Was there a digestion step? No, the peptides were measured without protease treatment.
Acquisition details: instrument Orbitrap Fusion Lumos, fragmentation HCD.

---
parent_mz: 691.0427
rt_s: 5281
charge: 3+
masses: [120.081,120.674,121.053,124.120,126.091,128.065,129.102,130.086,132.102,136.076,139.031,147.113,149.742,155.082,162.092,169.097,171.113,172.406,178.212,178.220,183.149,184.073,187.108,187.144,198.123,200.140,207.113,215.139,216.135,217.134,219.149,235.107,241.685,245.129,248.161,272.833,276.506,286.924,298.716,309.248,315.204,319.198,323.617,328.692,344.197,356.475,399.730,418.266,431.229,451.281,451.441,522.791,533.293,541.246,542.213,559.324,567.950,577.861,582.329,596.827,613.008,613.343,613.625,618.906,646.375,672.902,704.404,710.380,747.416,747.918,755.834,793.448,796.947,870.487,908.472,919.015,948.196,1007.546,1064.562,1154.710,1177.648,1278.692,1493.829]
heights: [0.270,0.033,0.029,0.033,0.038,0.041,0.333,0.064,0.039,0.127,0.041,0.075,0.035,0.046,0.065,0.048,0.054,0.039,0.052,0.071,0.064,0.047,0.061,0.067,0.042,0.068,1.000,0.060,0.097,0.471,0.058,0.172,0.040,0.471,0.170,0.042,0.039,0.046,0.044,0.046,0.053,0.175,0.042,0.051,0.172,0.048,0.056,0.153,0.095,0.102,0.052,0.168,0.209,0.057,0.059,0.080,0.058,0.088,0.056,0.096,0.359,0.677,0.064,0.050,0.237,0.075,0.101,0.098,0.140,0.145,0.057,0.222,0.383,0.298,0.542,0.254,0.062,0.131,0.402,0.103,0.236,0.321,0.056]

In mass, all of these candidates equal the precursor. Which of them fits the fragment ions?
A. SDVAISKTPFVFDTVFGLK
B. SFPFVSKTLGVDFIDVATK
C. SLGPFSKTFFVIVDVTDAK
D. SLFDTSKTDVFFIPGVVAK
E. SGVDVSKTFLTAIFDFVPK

Best fit: B

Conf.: almost certain
Ions assigned: 120.081 = imm F; 129.102 = y1-H2O; 130.086 = y1-NH3; 147.113 = y1; 169.097 = internal-VS-H2O; 171.113 = internal-LG; 187.108 = internal-VS; 187.144 = internal-TL-CO; 198.123 = internal-SK-H2O; 207.113 = a2; 215.139 = internal-TL; 216.135 = internal-SK; 217.134 = internal-FP-CO; 235.107 = b2; 245.129 = internal-FP; 248.161 = y2; 315.204 = internal-VSK; 319.198 = y3; 344.197 = internal-PFV; 418.266 = y4; 431.229 = internal-PFVS; 533.293 = y5; 559.324 = internal-PFVSK; 582.329 = b11 2+; 613.008 = y17 3+; 613.343 = y17 3+ 13C; 646.375 = y6; 747.416 = y14 2+; 747.918 = y14 2+ 13C; 793.448 = y7; 796.947 = y15 2+; 870.487 = y16 2+; 908.472 = y8; 919.015 = y17 2+; 1007.546 = b9; 1064.562 = b10; 1177.648 = y11; 1278.692 = b12; 1493.829 = y14